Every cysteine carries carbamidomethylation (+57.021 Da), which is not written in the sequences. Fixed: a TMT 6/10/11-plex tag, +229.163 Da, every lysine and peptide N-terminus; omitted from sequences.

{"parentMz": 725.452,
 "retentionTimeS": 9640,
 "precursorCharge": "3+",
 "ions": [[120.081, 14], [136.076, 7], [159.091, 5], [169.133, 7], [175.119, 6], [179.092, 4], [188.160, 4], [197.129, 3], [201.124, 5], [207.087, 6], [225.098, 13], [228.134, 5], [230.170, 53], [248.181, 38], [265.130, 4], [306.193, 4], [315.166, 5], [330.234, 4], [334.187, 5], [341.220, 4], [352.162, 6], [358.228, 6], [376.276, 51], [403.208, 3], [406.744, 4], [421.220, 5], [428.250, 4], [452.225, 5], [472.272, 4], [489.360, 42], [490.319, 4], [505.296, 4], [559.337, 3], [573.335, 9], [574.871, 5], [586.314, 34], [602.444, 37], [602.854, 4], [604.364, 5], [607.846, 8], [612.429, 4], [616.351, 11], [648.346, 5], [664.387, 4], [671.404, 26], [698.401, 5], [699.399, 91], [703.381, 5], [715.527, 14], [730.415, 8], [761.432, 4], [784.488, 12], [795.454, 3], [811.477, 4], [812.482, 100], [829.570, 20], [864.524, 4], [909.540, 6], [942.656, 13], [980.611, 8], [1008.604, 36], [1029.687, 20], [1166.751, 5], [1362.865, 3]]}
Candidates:
1. QNGGLIPVHSLNLLLK [99%]
Modified residues: only the fixed ones
Theoretical neutral mass: 2173.3353 Da
Matched intensity: 82%
Bonds covered: 14 of 15
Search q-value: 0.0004
Protein: Intermembrane lipid transfer protein VPS13A (VPS13A, Q96RL7)
Location: 2794-2809
Stretches of unproven order: none
Peak identities:
* 169.133 = int. PV-28
* 197.129 = int. PV
* 201.124 = int. SL
* 207.087 = int. HS-18
* 225.098 = int. HS
* 228.134 = int. LN
* 230.170 = tag ion
* 315.166 = int. SLN
* 330.234 = a1
* 334.187 = int. PVH
* 341.220 = int. LNL
* 358.228 = b1
* 376.276 = y1
* 421.220 = int. PVHS
* 428.250 = int. SLNL
* 452.225 = int. HSLN
* 472.272 = b2
* 489.360 = y2
* 573.335 = b9(2+)
* 574.871 = y8-18(2+)
* 586.314 = b4
* 602.444 = y3
* 607.846 = b10-18(2+)
* 648.346 = int. PVHSLN
* 664.387 = b11-18(2+)
* 671.404 = a5
* 699.399 = b5
* 715.527 = y4
* 730.415 = b12(2+)
* 784.488 = a6
* 795.454 = b6-17
* 812.482 = b6
* 829.570 = y5
* 909.540 = b7
* 942.656 = y6
* 980.611 = a8
* 1008.604 = b8
* 1029.687 = y7
* 1166.751 = y8
* 1362.865 = y10

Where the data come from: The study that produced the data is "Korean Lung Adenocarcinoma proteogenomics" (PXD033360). The sample was obtained from Homo sapiens. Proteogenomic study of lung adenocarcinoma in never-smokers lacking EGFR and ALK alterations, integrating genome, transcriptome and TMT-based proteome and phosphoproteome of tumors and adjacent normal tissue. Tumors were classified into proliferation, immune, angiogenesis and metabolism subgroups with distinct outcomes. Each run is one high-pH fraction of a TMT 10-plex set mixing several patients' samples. Sample details: material: lung tissue; clinical group: never-smoker lung adenocarcinoma without EGFR or ALK alteration; extract: tryptic peptides, high-pH reversed-phase fraction, global proteome; fraction: 2. The sample was digested using trypsin. The measurements used Q Exactive as the mass spectrometer and HCD for fragmentation.